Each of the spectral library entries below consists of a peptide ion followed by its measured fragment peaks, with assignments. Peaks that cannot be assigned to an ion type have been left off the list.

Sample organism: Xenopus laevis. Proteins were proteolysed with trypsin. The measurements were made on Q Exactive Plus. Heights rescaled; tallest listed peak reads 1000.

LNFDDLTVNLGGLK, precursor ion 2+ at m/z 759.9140
(120.081 : 587) Imm-F,
(147.112 : 120) y1,
(183.112 : 463) internal TV-H2O,
(200.139 : 302) a2,
(201.122 : 87) internal TV,
(211.107 : 224) b2-NH3,
(228.134 : 1000) b2,
(317.217 : 68) y3,
(374.238 : 374) y4,
(377.143 : 70) internal NFD,
(378.130 : 115) internal FDD,
(487.321 : 122) y5,
(601.367 : 608) y6,
(700.428 : 489) y7,
(801.482 : 813) y8,
(914.551 : 300) y9,
(1029.585 : 377) y10,
(1144.615 : 441) y11
Confidence: 0.99

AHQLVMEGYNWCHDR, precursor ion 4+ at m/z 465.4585
(136.075 : 615) Imm-Y,
(159.091 : 128) Imm-W,
(169.061 : 50) internal EG-H2O,
(175.118 : 391) y1,
(181.108 : 56) a2,
(187.070 : 44) internal EG,
(193.096 : 313) internal GY-CO,
(209.102 : 560) b2,
(221.091 : 84) internal GY,
(233.094 : 219) internal ME-CO,
(242.149 : 60) internal QL,
(261.089 : 187) internal ME,
(266.124 : 50) internal HQ,
(278.112 : 73) internal YN,
(290.144 : 137) y2,
(318.109 : 92) internal MEG,
(319.150 : 72) b3-H2O,
(320.132 : 48) b3-NH3,
(335.134 : 42) internal GYN,
(337.160 : 1000) b3,
(341.217 : 56) internal QLV,
(350.134 : 66) y5-NH3²⁺,
(358.647 : 44) y5²⁺,
(407.155 : 53) y6-NH3²⁺,
(415.669 : 117) y6²⁺,
(422.250 : 75) a4,
(427.203 : 227) y3,
(450.244 : 840) b4,
(497.199 : 59) y7²⁺,
(513.186 : 56) y4-NH3,
(517.199 : 84) y8-NH3²⁺,
(521.317 : 69) a5,
(525.713 : 169) y8²⁺,
(530.212 : 606) y4,
(549.312 : 361) b5,
(581.226 : 145) y9-H2O²⁺,
(590.233 : 78) y9²⁺,
(680.353 : 56) b6,
(716.290 : 418) y5,
(813.304 : 92) y6-NH3,
(830.333 : 410) y6,
(993.397 : 60) y7,
(1050.418 : 193) y8,
(1179.461 : 67) y9
Confidence: 0.99

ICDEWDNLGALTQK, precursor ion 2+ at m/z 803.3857
(129.103 : 288) y1-H2O,
(130.086 : 232) y1-NH3,
(147.113 : 345) y1,
(159.091 : 1000) Imm-W,
(189.104 : 350) a2,
(217.100 : 221) b2,
(245.078 : 203) internal DE,
(258.144 : 257) y2-NH3,
(275.171 : 285) y2,
(332.127 : 325) b3,
(376.219 : 743) y3,
(461.167 : 234) b4,
(489.302 : 597) y4,
(617.359 : 796) y6,
(730.445 : 274) y7,
(1145.596 : 216) y10
Confidence: 0.99

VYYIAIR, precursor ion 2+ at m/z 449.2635
(72.081 : 782) Imm-V,
(86.097 : 203) Imm-L/I,
(136.075 : 1000) Imm-Y,
(158.092 : 49) y1-NH3,
(175.118 : 172) y1,
(235.143 : 672) a2,
(263.138 : 210) b2,
(348.191 : 58) internal YIA,
(359.240 : 145) y3,
(472.321 : 236) y4,
(635.385 : 754) y5,
(798.443 : 173) y6
Confidence: 0.99

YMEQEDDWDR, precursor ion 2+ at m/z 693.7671
(101.071 : 47) Imm-Q,
(102.055 : 64) Imm-E,
(104.053 : 98) Imm-M,
(136.075 : 625) Imm-Y,
(158.092 : 18) y1-NH3,
(159.091 : 45) Imm-W,
(175.118 : 378) y1,
(233.095 : 55) internal ME-CO,
(240.097 : 151) internal EQ-H2O,
(258.108 : 61) internal EQ,
(261.089 : 91) internal ME,
(267.115 : 1000) a2,
(273.118 : 26) y2-NH3,
(290.145 : 101) y2,
(295.110 : 254) b2,
(389.147 : 30) internal MEQ,
(424.152 : 60) b3,
(459.196 : 25) y3-NH3,
(473.187 : 47) y7-H2O²⁺,
(476.224 : 381) y3,
(538.200 : 20) y8-NH3²⁺,
(591.250 : 227) y4,
(706.276 : 235) y5,
(817.309 : 60) y6-H2O,
(835.318 : 300) y6,
(945.368 : 78) y7-H2O,
(946.354 : 165) y7-NH3,
(963.377 : 247) y7,
(1074.409 : 182) y8-H2O,
(1092.420 : 544) y8,
(1223.459 : 127) y9
Confidence: 0.99